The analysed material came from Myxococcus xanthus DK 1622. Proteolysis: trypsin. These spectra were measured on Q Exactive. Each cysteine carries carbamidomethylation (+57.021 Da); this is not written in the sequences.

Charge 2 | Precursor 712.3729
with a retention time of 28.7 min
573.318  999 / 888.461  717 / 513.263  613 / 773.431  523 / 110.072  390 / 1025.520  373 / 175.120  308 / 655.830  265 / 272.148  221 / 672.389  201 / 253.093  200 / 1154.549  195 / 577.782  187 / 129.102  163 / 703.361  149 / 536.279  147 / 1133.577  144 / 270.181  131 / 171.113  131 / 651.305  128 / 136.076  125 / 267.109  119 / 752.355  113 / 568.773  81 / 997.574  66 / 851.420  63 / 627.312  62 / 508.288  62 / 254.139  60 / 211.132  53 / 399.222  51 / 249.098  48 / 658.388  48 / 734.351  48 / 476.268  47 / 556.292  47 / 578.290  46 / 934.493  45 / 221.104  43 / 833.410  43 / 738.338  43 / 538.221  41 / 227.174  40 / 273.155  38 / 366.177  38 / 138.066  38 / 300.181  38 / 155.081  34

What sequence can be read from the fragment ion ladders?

The precursor has m/z 712.3729 and charge 2+, which gives a neutral mass of 1422.731 Da.

y ions read from the C-terminal end; the starting point is water plus a proton (19.018):
y1 175.120: +156.102 = R
y(n) 476.268: +301.148 = an unresolved gap
y(n) 573.318: +97.050 = P
y(n) 672.389: +99.071 = V
y(n) 773.431: +101.042 = T
y(n) 888.461: +115.030 = D
y(n) 1025.520: +137.059 = H
y(n) 1154.549: +129.029 = E
From the final y ion to the full peptide (MH+): 269.19 = possibly L/I + R (order not shown)

b series (read from the N-terminus; start 1.007, a proton):
b2 171.113: +170.106 = possibly A + V, or G + L/I (order not shown)
b3 270.181: +99.068 = V
b4 399.222: +129.041 = E
b5 536.279: +137.057 = H
b6 651.305: +115.026 = D
b7 752.355: +101.050 = T
b8 851.420: +99.065 = V

These singly charged ions give only part of the sequence: [170.106 Da]VEHDTVP[301.148 Da]R.

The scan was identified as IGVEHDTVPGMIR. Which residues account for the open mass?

170.106 Da is IG, whose residues add up to 170.106.
301.148 Da is GMI, whose residues add up to 301.146.
Calculated mass 1422.729 Da; observed 1422.731 Da.

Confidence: secure
Labelled peaks: 110.072 (imm. H) | 155.081 (internal PG) | 171.113 (b2) | 175.120 (y1) | 249.098 (internal EH-H2O) | 253.093 (internal HD) | 267.109 (internal EH) | 270.181 (b3) | 366.177 (internal VEH) | 399.222 (b4) | 476.268 (y4) | 508.288 (a5) | 513.263 (y9²⁺) | 536.279 (b5) | 556.292 (y5-NH3) | 568.773 (b11²⁺) | 573.318 (y5) | 577.782 (y10²⁺) | 627.312 (y11²⁺) | 651.305 (b6) | 655.830 (y12²⁺) | 672.389 (y6) | 703.361 (prec-H2O²⁺) | 734.351 (b7-H2O) | 752.355 (b7) | 773.431 (y7) | 833.410 (b8-H2O) | 851.420 (b8) | 888.461 (y8) | 1025.520 (y9) | 1154.549 (y10)